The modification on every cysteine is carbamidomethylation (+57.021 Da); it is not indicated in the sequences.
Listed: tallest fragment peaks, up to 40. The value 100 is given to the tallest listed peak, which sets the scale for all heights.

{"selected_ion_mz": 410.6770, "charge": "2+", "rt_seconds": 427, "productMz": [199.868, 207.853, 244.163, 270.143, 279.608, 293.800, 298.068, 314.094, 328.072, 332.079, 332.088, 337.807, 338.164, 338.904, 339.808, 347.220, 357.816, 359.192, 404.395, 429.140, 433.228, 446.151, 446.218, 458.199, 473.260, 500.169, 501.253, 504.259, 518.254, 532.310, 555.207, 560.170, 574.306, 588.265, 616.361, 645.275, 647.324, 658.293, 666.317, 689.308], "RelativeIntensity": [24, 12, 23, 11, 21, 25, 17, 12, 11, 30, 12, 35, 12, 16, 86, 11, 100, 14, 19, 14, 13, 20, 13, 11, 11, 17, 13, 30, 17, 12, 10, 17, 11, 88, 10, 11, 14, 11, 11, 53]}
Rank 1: MTNDDPK
How sure: 95%
Modifications: none
Molecular formula: C32H53N9O14S
Monoisotopic mass: 819.3433 Da
Cleavages seen: 4 of 6
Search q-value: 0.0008
Species: Caulobacter vibrioides
Observed mass: 819.339 Da
Peaks accounted for:
244.163	y2
359.192	y3
446.151	TNDD internal
560.170	b5-NH3
588.265	y5
689.308	y6

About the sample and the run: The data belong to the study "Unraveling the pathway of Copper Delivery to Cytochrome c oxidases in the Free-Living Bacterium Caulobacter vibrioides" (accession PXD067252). The analysed material came from Caulobacter vibrioides NA1000. The sample: strain: NA1000; material: whole cells. Proteins were digested with trypsin. The experiment used timsTOF Pro as its mass spectrometer.